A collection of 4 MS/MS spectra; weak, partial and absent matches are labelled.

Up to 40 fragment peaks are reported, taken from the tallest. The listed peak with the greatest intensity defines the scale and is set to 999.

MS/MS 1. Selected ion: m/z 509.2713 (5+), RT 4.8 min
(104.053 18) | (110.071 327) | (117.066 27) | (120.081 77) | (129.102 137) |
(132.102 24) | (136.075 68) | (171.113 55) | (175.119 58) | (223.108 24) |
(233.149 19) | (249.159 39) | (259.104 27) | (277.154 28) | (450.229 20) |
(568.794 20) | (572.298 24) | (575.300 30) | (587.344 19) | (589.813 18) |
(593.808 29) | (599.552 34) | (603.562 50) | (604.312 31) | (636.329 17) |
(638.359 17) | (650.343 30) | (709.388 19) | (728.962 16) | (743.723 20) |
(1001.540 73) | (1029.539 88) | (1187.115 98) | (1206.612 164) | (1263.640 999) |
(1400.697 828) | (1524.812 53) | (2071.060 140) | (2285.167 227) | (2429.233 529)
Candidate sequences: {"IGSGGVFRAPSIHGGSGGRGVSVSSTR": 0.90}
Mods: none
Precursor error: +1.6 ppm
Intensity explained: 76%
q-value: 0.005
Peak identities: imm H 110.07; imm F 120.08; b2+ 171.11; y1+ 175.12; internal-GSGG 259.10; y4+ 450.23; y12++ 575.30; y6+ 636.33; b11+ 1029.54; y13+ 1206.61; y14+ 1263.64; y15+ 1400.70; y24+ 2285.17; y26+ 2429.23

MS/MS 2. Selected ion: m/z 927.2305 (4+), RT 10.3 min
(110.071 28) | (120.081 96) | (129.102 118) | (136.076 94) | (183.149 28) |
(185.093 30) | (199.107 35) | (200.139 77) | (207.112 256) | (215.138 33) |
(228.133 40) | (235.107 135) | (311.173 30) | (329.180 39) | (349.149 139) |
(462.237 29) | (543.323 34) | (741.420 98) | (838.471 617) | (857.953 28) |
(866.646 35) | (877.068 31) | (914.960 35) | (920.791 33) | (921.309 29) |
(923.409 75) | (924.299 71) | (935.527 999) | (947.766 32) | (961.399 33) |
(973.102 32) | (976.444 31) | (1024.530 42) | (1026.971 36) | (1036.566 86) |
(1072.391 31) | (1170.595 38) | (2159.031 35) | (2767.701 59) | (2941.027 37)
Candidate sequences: {"SFNLTAGSLESTEYTYVHKVQGTGVTPPPTPLGTR": 0.60}
Peak identities: imm H 110.07; imm F 120.08; imm Y 136.08; internal-TP 199.11; internal-NL-CO 200.14; a2+ 207.11; internal-LT 215.14; internal-NL 228.13; b2+ 235.11; internal-NLT 329.18; b3+ 349.15; b4+ 462.24; y5+ 543.32; y7+ 741.42; y8+ 838.47; y9+ 935.53; y10+ 1036.57

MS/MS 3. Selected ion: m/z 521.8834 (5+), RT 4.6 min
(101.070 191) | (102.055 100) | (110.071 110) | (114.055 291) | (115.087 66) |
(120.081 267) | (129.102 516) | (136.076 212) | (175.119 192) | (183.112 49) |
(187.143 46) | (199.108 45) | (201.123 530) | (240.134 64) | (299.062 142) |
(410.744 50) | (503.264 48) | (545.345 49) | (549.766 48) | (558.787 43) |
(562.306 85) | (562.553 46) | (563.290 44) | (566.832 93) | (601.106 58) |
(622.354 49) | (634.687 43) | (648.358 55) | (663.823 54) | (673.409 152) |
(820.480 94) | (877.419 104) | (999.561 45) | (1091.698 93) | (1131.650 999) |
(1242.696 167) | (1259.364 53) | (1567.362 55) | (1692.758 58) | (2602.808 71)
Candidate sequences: no reliable match

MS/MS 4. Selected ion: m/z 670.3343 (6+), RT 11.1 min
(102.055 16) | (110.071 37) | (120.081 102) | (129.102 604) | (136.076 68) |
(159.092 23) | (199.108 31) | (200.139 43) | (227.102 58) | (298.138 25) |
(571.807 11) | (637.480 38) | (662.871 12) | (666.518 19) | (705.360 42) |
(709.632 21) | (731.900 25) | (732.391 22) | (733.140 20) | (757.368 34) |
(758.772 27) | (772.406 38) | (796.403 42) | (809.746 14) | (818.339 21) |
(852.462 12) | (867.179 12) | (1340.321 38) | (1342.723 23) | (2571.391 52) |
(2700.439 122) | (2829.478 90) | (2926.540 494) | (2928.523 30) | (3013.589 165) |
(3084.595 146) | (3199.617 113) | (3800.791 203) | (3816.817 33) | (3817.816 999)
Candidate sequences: unknown

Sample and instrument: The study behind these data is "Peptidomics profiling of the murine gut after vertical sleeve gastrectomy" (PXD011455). The material is from Mus musculus. Cleavage enzyme: trypsin. Spectra were acquired on Q Exactive.